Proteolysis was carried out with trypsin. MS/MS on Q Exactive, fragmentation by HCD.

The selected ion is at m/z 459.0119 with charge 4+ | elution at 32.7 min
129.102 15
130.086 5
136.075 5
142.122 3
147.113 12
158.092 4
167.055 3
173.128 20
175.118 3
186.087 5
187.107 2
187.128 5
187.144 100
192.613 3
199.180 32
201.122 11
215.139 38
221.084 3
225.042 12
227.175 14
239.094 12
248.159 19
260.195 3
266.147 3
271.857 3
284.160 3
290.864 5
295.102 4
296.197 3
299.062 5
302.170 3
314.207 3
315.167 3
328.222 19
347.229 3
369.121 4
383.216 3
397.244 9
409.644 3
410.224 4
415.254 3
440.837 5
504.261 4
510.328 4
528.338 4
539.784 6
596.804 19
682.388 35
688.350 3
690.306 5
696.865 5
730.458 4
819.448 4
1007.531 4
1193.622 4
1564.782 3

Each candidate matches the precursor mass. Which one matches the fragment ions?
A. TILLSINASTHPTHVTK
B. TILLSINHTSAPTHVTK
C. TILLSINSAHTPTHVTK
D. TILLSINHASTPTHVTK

Answer: A

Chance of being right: 0.99
Fragment ions: 147.11 [y1]; 248.16 [y2]; 347.23 [y3]; 682.39 [y6]; 819.45 [y7]; 410.22 [y7++]; 1007.53 [y9]; 504.26 [y9++]; 539.78 [y10++]; 596.80 [y11++]; 696.87 [y13++]; 215.14 [b2]; 328.22 [b3]; 528.34 [b5]; 129.10 [y1-H2O]; 130.09 [y1-NH3]; 688.35 [y13-NH3++]; 510.33 [b5-H2O]; 187.14 [a2]; 158.09 [NA-CO internal]; 173.13 [LS-CO internal]; 186.09 [NA internal]; 199.18 [IL-CO internal]; 201.12 [LS internal]; 227.18 [IL internal]; 296.20 [LLS-H2O internal]; 314.21 [LLS internal]; 315.17 [SIN internal]